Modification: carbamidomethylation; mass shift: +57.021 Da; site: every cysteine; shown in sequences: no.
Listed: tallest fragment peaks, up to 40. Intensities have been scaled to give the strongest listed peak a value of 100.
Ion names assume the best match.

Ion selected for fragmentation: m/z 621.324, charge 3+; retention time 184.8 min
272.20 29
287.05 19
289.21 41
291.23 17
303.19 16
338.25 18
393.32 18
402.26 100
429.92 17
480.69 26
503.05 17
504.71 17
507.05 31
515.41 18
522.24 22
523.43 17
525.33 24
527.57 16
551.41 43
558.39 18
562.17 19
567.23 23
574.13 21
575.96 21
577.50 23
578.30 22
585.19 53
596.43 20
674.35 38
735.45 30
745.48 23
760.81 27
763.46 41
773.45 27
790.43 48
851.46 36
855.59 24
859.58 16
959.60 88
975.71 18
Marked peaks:
289.21	y2+ +NR
402.26	y3+ +I
515.41	y4+ +L
338.25	y5++ +C
790.43	y6+ +D
859.58	y15++
287.05	b4+
763.46	b8+
959.60	b10+ +PV
674.35	b13++ +LDC
272.20	y2-NH3+
773.45	y6-NH3+
Shortlist:
* GSAASFLEPVLDCLINR (prob. 99%)
Elemental formula: C81H132N22O26S
Explained intensity: 42%
Cleavages seen: 9 of 16
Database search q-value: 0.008
Protein match: Proteasome subunit beta (CGC20_20280, A0A3S7WPD8)
Neutral mass: 1860.950 Da
Order not fixed by the main ion series: G1-S2, S5-E8, P9-V10, N16-R17

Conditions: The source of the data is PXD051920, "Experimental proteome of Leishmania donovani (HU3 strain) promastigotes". The origin of the sample is Leishmania donovani. The protease here was trypsin. Recorded on LTQ Orbitrap Velos. Low-resolution MS/MS; allow 0.5 m/z on fragment masses.